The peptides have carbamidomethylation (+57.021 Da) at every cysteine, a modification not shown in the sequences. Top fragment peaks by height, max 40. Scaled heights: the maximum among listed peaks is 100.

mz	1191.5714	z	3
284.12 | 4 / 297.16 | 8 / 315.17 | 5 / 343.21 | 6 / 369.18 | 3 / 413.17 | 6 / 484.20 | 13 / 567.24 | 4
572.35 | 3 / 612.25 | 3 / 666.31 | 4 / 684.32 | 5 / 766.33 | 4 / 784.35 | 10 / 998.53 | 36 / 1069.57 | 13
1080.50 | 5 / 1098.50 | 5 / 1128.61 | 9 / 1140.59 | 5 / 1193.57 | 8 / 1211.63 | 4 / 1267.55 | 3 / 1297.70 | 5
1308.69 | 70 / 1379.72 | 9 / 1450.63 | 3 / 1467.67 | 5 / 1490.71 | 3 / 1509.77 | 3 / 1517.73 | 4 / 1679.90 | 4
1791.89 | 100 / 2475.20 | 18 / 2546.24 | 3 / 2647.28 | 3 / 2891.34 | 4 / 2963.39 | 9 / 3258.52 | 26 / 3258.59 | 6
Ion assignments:
343.21: y3 +PAR
572.35: y5 +TK
998.53: y9
1069.57: y10 +A
1140.59: y11 +A
1211.63: y12 +A
1308.69: y13 +P
1379.72: y14 +A
1791.89: y18
2475.20: y25
2546.24: y26 +A
2647.28: y27 +T
2891.34: y29 +ED
3258.52: y33
315.17: b4
1098.50: b12
297.16: b4-H2O
1080.50: b12-H2O
284.12: internal PAD
369.18: internal PAAE
413.17: internal PADE
484.20: internal PAAED
Leading candidate: TAAAPQAAEDTAPAAEDTVPADEAPAAAPAEETKPAR - high, 90%
Precursor mass error: +0.3 ppm
Share of listed intensity explained: 79%
Bonds covered: 14 of 36
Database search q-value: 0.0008
Protein: Ribonuclease E (rne, A0ABY3Z6B9)
Location: 157-193
Neutral mass: 3571.692 Da

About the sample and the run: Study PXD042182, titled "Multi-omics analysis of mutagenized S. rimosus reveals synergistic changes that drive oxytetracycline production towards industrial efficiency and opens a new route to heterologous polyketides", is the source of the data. organism=Streptomyces rimosus subsp. rimosus. Experimental condition: material: cells. Proteins were subjected to digestion with trypsin. Spectrometer: Q Exactive HF. Fragments with a clear isotope pattern were recalculated as singly charged ions.